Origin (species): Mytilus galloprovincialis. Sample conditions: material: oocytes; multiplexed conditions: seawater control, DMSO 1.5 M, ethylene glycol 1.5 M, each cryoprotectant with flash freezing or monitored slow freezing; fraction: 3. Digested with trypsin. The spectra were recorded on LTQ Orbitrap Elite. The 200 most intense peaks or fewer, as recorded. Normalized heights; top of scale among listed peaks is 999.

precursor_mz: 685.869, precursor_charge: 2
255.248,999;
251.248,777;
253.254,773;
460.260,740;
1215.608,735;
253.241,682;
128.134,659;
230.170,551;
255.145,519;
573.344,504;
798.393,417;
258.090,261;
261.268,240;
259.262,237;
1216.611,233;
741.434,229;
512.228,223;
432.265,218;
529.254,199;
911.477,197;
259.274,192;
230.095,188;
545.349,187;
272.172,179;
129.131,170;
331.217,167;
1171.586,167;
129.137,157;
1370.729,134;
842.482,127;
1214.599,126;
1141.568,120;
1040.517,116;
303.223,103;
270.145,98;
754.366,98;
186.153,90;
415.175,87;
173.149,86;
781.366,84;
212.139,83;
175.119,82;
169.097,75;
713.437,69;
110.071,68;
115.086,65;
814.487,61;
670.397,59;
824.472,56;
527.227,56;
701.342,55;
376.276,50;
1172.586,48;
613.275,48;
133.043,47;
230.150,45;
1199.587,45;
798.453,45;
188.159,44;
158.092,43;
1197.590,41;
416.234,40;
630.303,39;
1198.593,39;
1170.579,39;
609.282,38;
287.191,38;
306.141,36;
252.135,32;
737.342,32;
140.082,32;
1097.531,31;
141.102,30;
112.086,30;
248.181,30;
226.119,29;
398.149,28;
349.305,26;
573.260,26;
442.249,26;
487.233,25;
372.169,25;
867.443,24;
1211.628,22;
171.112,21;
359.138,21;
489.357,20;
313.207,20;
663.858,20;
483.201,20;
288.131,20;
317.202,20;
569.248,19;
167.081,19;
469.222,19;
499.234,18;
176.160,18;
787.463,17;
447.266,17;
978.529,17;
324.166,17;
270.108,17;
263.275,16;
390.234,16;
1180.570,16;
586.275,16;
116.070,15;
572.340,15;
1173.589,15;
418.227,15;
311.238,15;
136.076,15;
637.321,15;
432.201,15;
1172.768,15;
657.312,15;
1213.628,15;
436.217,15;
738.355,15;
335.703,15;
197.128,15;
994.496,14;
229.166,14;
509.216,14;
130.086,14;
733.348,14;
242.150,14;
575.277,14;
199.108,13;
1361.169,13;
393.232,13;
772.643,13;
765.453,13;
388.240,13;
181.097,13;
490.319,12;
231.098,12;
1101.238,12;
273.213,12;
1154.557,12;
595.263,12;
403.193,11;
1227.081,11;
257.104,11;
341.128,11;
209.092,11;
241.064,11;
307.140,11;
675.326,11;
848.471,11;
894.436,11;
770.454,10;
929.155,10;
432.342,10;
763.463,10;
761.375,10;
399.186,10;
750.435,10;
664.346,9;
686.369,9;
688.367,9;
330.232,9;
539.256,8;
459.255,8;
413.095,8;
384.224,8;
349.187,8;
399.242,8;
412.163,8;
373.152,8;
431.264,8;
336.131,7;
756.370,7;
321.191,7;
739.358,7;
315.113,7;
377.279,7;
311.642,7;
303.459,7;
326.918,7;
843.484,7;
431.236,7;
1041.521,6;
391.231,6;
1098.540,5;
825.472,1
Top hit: [TMT6plex]-TEIPATPC[Carbamidomethyl]PR 0.99
Elemental formula: C56[13C]4H100N15[15N]O18S
Share of listed intensity explained: 45%
Bond coverage: 9 of 9
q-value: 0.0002
Measured neutral mass: 1369.723 Da
Residues whose order the peaks leave open: none
Fragment ions: 460.260 b_2, 128.134 tag reporter, 230.170 tag ion, 255.145 y_2-NH3, 573.344 b_3, 798.393 y_7, 741.434 b_5, 512.228 y_4-NH3, 432.265 a_2, 529.254 y_4, 911.477 y_8, 545.349 a_3, 272.172 y_2, 129.131 tag reporter, 331.217 b_1, 129.137 tag reporter, 1370.729 parent, 842.482 b_6, 1040.517 y_9, 303.223 a_1, 270.145 int PAT, 415.175 y_3-NH3, 781.366 y_7-NH3, 175.119 y_1, 713.437 a_5, 814.487 a_6, 670.397 b_4, 824.472 b_6-H2O, 527.227 int PATPC[Carbamidomethyl], 701.342 y_6, 613.275 y_5-NH3, 133.043 imm. C(cam), 158.092 y_1-NH3, 630.303 y_5, 252.135 int PAT-H2O, 112.086 imm. R-NH3, 442.249 b_2-H2O, 359.138 int TPC[Carbamidomethyl], 432.201 y_3, 341.128 int TPC[Carbamidomethyl]-H2O, 307.140 y_5-NH3^2+, 843.484 b_6 13C, 1041.521 y_9 13C, 825.472 b_6-H2O 13C